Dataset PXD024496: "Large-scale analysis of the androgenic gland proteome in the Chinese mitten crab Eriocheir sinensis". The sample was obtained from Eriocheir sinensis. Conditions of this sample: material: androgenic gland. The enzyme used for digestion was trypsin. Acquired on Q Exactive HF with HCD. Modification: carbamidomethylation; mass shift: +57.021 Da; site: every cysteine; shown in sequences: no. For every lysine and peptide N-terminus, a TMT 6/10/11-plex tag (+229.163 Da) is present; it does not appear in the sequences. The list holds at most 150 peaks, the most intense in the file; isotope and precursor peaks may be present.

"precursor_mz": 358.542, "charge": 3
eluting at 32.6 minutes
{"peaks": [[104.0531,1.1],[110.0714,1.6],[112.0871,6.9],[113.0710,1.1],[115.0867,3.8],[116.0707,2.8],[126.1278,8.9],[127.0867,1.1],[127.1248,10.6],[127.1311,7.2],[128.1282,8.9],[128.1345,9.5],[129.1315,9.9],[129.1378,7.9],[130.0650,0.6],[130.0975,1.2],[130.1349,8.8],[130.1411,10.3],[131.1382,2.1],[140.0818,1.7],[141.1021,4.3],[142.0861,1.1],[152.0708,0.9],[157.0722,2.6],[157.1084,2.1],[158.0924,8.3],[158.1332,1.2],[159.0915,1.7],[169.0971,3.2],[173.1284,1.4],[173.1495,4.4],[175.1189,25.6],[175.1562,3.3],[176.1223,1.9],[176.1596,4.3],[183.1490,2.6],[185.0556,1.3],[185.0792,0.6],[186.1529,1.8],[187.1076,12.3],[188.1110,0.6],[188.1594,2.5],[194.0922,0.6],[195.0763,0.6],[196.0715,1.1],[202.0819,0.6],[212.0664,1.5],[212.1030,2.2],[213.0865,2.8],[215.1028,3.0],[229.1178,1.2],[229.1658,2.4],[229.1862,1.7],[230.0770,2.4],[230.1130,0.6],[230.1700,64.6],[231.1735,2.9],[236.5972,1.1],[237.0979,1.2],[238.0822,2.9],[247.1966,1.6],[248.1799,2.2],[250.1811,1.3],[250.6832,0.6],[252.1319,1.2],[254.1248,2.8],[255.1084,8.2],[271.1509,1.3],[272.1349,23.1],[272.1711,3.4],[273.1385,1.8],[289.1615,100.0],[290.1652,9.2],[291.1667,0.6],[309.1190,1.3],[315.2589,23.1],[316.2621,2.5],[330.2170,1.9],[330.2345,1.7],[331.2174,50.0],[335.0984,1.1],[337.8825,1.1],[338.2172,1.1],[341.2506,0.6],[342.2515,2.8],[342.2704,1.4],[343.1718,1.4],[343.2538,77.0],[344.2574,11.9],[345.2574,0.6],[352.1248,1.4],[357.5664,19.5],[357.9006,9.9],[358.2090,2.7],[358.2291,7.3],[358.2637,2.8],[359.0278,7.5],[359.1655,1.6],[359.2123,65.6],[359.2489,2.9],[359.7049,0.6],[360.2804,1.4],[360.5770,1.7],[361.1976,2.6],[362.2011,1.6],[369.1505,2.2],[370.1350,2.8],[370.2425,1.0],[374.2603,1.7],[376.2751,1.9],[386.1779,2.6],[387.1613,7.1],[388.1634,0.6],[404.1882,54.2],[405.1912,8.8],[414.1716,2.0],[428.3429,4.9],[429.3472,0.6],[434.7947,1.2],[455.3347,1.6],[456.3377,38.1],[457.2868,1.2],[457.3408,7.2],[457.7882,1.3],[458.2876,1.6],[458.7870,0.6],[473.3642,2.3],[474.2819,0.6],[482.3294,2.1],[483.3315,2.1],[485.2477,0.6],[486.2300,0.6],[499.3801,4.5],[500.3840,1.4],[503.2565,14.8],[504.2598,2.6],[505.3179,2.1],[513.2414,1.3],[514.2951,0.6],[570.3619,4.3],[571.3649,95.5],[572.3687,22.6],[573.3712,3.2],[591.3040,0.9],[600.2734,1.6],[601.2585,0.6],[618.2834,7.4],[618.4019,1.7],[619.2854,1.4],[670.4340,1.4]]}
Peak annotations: 289.1615 y2, 571.3649 b3, 343.2538 b1, 230.1700 whole tag, 404.1882 y3, 456.3377 b2, 175.1189 y1, 315.2589 a1, 272.1349 y2-NH3, 572.3687 b3 M+1, 503.2565 y4, 187.1076 internal-DV-CO, 344.2574 b1 M+1, 127.1248 reporter, 130.1411 reporter, 129.1315 reporter, 128.1345 reporter, 290.1652 y2 M+1, 126.1278 reporter, 128.1282 reporter, 405.1912 y3 M+1, 130.1349 reporter, 158.0924 y1-NH3, 129.1378 reporter, 618.2834 y5, 457.3408 b2 M+1, 127.1311 reporter, 387.1613 y3-NH3, 112.0871 imm(R-NH3), 428.3429 a2, 573.3712 b3 M+2, 215.1028 internal-DV, 231.1735 whole tag M+1, 386.1779 y3-H2O, 504.2598 y4 M+1, 316.2621 a1 M+1, 230.0770 internal-DN, 131.1382 reporter, 157.1084 y1-H2O, 176.1223 y1 M+1, 273.1385 y2-NH3 M+1, 600.2734 y5-H2O, 670.4340 b4, 619.2854 y5 M+1, 271.1509 y2-H2O, 229.1178 internal-LD, 252.1319 y4++, 345.2574 b1 M+2, 486.2300 y4-NH3, 291.1667 y2 M+2, 202.0819 internal-DN-CO, 601.2585 y5-NH3, 485.2477 y4-H2O, 429.3472 a2 M+1, 188.1110 internal-DV-CO M+1, 388.1634 y3-NH3 M+1
Putative peptide: LLDVDNR
Posterior probability: 0.99
Mods: only the fixed ones; Calculated mass: 1072.6080 Da; Bonds covered: 6 of 6; Measured neutral mass: 1072.604 Da